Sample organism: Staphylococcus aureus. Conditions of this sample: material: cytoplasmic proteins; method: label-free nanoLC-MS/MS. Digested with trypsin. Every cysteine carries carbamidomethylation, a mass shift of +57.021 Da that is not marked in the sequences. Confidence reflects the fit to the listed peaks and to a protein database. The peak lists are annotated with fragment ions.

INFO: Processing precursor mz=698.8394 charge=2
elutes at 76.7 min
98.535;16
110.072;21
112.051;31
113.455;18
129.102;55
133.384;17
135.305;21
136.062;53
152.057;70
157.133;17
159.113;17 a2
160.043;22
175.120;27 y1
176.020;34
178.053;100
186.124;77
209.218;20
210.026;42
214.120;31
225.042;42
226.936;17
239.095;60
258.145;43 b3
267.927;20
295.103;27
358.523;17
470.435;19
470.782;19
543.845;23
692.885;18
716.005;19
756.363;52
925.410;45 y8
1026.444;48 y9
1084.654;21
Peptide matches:
* SVALTGDDSVNYR	probable, 90%
Modified residues: none; Monoisotopic mass: 1395.6630 Da; Mass error: +0.9 ppm; Share of listed intensity explained: 15%; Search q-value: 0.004; Residues the ladder does not order: S1-A3, G6-Y12